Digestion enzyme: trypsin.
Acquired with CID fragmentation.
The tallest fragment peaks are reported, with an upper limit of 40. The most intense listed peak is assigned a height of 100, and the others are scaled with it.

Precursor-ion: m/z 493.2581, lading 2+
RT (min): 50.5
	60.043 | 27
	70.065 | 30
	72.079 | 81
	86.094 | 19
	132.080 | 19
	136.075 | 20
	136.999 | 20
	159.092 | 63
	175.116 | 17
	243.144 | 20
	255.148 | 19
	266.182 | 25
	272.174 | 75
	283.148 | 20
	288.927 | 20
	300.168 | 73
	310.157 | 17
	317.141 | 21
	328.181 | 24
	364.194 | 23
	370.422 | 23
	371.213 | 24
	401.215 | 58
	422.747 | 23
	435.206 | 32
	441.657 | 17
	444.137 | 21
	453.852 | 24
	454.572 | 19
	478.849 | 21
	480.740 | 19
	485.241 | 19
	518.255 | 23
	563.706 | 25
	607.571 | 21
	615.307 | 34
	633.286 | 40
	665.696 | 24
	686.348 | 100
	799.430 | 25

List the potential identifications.
WLAVDPER [high]

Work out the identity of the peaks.
m/z 70.065: imm. P
m/z 72.079: imm. V
m/z 86.094: imm. L/I
m/z 159.092: imm. W
m/z 175.116: y1
m/z 272.174: a2
m/z 300.168: b2
m/z 371.213: b3
m/z 401.215: y3
m/z 615.307: y5
m/z 686.348: y6
m/z 799.430: y7

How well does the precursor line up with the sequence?
Calculated m/z 493.2587 implies an error of -1.3 ppm.